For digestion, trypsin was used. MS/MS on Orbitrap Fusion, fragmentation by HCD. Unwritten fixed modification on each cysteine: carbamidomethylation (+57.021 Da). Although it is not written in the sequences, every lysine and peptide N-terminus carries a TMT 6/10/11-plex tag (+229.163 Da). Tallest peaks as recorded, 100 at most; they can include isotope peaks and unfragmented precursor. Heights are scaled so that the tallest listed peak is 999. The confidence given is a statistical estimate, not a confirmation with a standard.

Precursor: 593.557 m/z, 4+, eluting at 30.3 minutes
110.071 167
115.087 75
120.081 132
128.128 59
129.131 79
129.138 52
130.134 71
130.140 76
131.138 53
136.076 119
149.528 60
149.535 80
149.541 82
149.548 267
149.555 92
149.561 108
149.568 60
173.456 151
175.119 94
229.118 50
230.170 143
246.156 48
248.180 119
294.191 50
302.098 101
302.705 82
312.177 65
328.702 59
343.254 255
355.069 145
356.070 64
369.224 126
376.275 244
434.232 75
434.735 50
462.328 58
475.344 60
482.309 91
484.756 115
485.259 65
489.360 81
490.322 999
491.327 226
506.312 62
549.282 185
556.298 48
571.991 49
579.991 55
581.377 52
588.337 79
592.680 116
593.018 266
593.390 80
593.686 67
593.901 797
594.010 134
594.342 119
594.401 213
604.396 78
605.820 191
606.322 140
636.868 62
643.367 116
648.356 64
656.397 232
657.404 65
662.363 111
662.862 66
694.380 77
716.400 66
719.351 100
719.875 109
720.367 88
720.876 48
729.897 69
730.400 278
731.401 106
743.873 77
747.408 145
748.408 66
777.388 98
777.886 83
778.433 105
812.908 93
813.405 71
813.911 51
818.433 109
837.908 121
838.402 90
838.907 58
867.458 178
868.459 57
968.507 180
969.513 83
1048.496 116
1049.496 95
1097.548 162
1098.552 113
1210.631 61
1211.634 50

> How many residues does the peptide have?
18 residues.

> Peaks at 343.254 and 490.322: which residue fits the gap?
gap=147.068; residue=phenylalanine (F); residue mass=147.068

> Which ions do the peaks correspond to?
175.12 y1+, 246.16 y2+, 506.31 y4+, 643.37 y5+, 730.40 y6+, 867.46 y7+, 434.23 y7++, 968.51 y8+, 484.76 y8++, 1097.55 y9+, 549.28 y9++, 1210.63 y10+, 605.82 y10++, 662.36 y11++, 719.88 y12++, 777.39 y13++, 812.91 y14++, 343.25 b1+, 490.32 b2+, 747.41 b4+, 1048.50 b7+, 462.33 a2+, 229.12 internal DL, 302.10 internal ADD, 110.07 Imm-H, 120.08 Imm-F, 230.17 cleaved tag, 128.13 reporter, 129.13 reporter, 129.14 reporter, 130.13 reporter, 130.14 reporter, 131.14 reporter, 434.74 y7++ isotope, 485.26 y8++ isotope, 491.33 b2+ isotope, 606.32 y10++ isotope, 662.86 y11++ isotope, 731.40 y6+ isotope, 748.41 b4+ isotope, 777.89 y13++ isotope, 813.41 y14++ isotope, 813.91 y14++ 2nd isotope, 868.46 y7+ isotope, 969.51 y8+ isotope, 1049.50 b7+ isotope, 1098.55 y9+ isotope, 1211.63 y10+ isotope

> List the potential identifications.
LFPCADDLLETHSHFLAR
Assignment confidence: very strong, 99%

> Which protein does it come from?
Rho guanine nucleotide exchange factor 18 (ARHGEF18, Q6ZSZ5), residues 491 to 508.

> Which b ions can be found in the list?
b1, b2, b4 and b7.

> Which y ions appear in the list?
y1, y2, y4, y5, y6, y7, y8, y9, y10, y11, y12, y13 and y14.

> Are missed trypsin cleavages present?
Zero missed sites.